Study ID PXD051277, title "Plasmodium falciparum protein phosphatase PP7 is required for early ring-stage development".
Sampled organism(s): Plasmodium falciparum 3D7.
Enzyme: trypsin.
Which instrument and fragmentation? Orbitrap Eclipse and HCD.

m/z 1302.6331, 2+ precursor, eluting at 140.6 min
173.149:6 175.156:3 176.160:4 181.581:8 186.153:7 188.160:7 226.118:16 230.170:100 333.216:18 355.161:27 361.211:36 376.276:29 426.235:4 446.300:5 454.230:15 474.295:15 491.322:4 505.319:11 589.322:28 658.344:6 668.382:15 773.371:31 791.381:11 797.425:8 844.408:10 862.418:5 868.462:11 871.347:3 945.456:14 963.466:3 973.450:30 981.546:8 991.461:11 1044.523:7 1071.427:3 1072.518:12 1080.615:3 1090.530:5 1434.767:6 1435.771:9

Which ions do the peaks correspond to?
376.276 (y1), 505.319 (y2), 668.382 (y3), 797.425 (y4), 868.462 (y5), 981.546 (y6), 1080.615 (y7), 1434.767 (y10), 361.211 (b1), 474.295 (b2), 589.322 (b3), 871.347 (b5), 1071.427 (b7), 658.344 (b4-H3PO4), 773.371 (b5-H3PO4), 844.408 (b6-H3PO4), 973.450 (b7-H3PO4), 1072.518 (b8-H3PO4), 333.216 (a1), 446.300 (a2), 226.118 (PQ internal), 355.161 (PQE internal), 454.230 (EVPQ internal), 230.170 (intact tag), 1435.771 (y10 M+1)

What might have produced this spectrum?
[+229.1629]-MLDS[+79.9663]DAEVPQEVLAEYEK[+229.1629]
Conf.: 99%
Other contenders: none close

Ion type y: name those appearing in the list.
y1, y2, y3, y4, y5, y6, y7 and y10.

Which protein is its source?
Rho GTPase-activating protein, putative (PF3D7_1007200, Q8IJX0), residues 1 to 18.